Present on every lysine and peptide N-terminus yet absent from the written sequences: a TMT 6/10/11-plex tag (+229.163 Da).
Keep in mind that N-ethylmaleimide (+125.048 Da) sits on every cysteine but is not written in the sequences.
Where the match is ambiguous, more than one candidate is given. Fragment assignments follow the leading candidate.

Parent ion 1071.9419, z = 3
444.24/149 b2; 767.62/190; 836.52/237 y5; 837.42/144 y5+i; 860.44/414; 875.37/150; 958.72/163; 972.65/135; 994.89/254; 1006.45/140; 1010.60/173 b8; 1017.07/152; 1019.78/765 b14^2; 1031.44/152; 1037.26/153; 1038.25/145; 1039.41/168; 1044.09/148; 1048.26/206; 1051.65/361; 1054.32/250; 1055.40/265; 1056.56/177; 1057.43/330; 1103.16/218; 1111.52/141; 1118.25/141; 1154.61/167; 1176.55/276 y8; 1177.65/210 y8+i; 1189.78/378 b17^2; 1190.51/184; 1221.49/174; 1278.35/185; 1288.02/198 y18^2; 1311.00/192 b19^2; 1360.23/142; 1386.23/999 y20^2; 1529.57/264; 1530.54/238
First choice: DVPVGSIICITVEKPQDIEAFK - probable, 90%
Mods: only the fixed ones
Molecular formula: C138[13C]12H244N29[15N]3O42S
Precursor mass error: +2.0 ppm
Matched intensity: 39%
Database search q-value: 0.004
Neutral mass: 3212.804 Da
Residues the ladder does not order: D1-V2, P3-V4, G5-I8, C9-K14, P15-D17, I18-E19, A20-K22

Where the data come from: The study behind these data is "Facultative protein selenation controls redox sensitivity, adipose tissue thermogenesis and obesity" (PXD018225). The biological material was derived from Mus musculus. The protease used was trypsin. Run on LTQ Orbitrap Velos, fragmented with CID. Fragment m/z values are accurate only to about 0.5.